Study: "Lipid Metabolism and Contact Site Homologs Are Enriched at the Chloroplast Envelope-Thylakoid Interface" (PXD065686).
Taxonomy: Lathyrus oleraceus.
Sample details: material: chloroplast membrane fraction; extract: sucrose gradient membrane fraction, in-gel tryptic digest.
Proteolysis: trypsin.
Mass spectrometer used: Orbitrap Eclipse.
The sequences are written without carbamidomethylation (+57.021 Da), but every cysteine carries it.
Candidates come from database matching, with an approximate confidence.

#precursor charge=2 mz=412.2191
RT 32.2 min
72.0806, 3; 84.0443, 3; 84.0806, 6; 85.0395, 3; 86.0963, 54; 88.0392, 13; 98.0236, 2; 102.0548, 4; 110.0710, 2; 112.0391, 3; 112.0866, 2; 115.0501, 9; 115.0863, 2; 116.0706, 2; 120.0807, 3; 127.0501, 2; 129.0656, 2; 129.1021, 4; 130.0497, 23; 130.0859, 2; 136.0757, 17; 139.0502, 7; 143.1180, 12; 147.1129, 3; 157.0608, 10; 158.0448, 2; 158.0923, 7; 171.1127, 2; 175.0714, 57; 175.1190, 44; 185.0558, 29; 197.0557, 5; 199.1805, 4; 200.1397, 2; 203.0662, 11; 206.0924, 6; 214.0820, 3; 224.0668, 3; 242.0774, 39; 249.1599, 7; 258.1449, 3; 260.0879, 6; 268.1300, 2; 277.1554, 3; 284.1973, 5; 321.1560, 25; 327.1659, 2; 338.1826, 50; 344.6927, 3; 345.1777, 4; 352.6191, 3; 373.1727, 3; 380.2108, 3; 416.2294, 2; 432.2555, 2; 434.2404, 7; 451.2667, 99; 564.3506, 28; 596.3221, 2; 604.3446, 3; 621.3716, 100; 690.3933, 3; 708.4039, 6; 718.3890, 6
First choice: DSGLIYR
Estimated confidence: very high, 99%
Modifications: none
Calculated monoisotopic mass: 822.4236 Da
Precursor error: +0.1 ppm
Matched intensity: 82%
Bonds covered: 6 of 6
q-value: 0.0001
From protein: peptidylprolyl isomerase (KIW84_046351, A0A9D4XLM0)
Position in protein: 132-138
Species: Pisum sativum
Precursor neutral mass: 822.424 Da
Identified fragments:
72.0806, 3 <?>; 84.0443, 3 <?>; 84.0806, 6 <?>; 85.0395, 3 <?>; 86.0963, 54 <L/I immonium>; 88.0392, 13 <a1>; 98.0236, 2 <?>; 102.0548, 4 <?>; 110.0710, 2 <?>; 112.0391, 3 <?>; 112.0866, 2 <R-17 immonium>; 115.0501, 9 <?>; 115.0863, 2 <?>; 116.0706, 2 <?>; 120.0807, 3 <?>; 127.0501, 2 <?>; 129.0656, 2 <?>; 129.1021, 4 <?>; 130.0497, 23 <?>; 130.0859, 2 <?>; 136.0757, 17 <Y immonium>; 139.0502, 7 <?>; 143.1180, 12 <internal-GL-28>; 147.1129, 3 <?>; 157.0608, 10 <?>; 158.0448, 2 <?>; 158.0923, 7 <y1-17>; 171.1127, 2 <internal-GL>; 175.0714, 57 <a2>; 175.1190, 44 <y1>; 185.0558, 29 <b2-18>; 197.0557, 5 <?>; 199.1805, 4 <?>; 200.1397, 2 <?>; 203.0662, 11 <b2>; 206.0924, 6 <?>; 214.0820, 3 <?>; 224.0668, 3 <?>; 242.0774, 39 <b3-18>; 249.1599, 7 <internal-IY-28>; 258.1449, 3 <internal-SGL>; 260.0879, 6 <b3>; 268.1300, 2 <?>; 277.1554, 3 <internal-IY>; 284.1973, 5 <internal-GLI>; 321.1560, 25 <y2-17>; 327.1659, 2 <?>; 338.1826, 50 <y2>; 344.6927, 3 <?>; 345.1777, 4 <a4>; 352.6191, 3 <?>; 373.1727, 3 <b4>; 380.2108, 3 <?>; 416.2294, 2 <?>; 432.2555, 2 <?>; 434.2404, 7 <y3-17>; 451.2667, 99 <y3>; 564.3506, 28 <y4>; 596.3221, 2 <?>; 604.3446, 3 <y5-17>; 621.3716, 100 <y5>; 690.3933, 3 <y6-18>; 708.4039, 6 <y6>; 718.3890, 6 <?>